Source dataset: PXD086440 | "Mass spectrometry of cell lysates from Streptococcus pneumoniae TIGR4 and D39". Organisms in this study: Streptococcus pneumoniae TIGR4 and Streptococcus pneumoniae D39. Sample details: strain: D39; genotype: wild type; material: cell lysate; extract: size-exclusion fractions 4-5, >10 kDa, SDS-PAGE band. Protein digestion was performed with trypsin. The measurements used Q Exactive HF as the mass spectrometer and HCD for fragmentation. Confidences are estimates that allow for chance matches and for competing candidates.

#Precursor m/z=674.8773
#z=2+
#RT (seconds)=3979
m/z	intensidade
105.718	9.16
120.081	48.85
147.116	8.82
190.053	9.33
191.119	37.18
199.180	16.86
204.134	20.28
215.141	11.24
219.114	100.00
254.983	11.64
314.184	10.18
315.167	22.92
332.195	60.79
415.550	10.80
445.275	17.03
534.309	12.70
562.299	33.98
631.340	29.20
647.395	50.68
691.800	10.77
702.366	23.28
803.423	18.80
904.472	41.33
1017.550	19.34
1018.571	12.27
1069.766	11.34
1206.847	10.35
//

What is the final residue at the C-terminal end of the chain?
Lysine, written K.

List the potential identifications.
FAILTTAGEIQGK
Confidence: 0.99
Other contenders: -

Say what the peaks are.
120.081 immonium F, 191.119 a2+, 204.134 y2+, 219.114 b2+, 314.184 b3-H2O+, 315.167 y3-NH3+, 332.195 b3+, 445.275 b4+, 631.340 y6+, 702.366 y7+, 803.423 y8+, 904.472 b9+, 1017.550 b10+

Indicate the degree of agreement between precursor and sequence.
Theoretical m/z 674.8772; mass error +0.2 ppm.

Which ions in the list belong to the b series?
b2, b3, b4, b9 and b10.

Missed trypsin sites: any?
Zero.